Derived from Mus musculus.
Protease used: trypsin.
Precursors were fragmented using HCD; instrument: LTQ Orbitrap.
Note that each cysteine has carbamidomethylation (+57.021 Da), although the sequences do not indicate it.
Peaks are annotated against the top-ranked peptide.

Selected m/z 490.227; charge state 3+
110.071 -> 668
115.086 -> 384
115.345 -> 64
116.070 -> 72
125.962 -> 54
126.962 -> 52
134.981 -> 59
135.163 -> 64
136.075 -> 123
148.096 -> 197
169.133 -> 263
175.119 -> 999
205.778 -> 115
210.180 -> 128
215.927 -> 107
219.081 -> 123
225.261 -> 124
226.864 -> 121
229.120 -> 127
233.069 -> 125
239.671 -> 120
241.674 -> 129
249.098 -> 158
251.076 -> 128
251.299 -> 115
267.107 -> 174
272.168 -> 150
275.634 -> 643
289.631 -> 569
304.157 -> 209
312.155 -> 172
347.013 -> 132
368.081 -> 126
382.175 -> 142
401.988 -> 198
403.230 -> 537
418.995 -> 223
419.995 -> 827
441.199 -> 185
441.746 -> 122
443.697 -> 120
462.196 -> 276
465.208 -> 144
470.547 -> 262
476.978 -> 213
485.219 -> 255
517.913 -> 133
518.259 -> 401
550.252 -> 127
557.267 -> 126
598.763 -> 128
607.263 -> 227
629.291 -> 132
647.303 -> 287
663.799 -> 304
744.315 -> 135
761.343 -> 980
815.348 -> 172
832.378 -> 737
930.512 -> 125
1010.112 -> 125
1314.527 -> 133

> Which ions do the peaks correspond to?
{"110.071": "H immonium", "115.086": "a1", "175.119": "y1", "229.120": "int(ID)", "249.098": "int(EH-H2O)", "267.107": "int(EH)", "304.157": "y2", "403.230": "y3", "485.219": "y8²⁺", "518.259": "y4", "607.263": "y10²⁺", "629.291": "y5-H2O", "647.303": "y5", "663.799": "y11²⁺", "744.315": "y6-NH3", "761.343": "y6", "815.348": "y7-NH3", "832.378": "y7"}

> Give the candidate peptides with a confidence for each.
(me2)-NIDEHANEDVER
How sure: 90%

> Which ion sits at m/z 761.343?
m/z 761.343 is identified as y6, representing the last 6 residues (NEDVER), charge 1+.

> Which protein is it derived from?
Ras-related protein Rab-10 (Rab10, P61027), residues 106 to 117.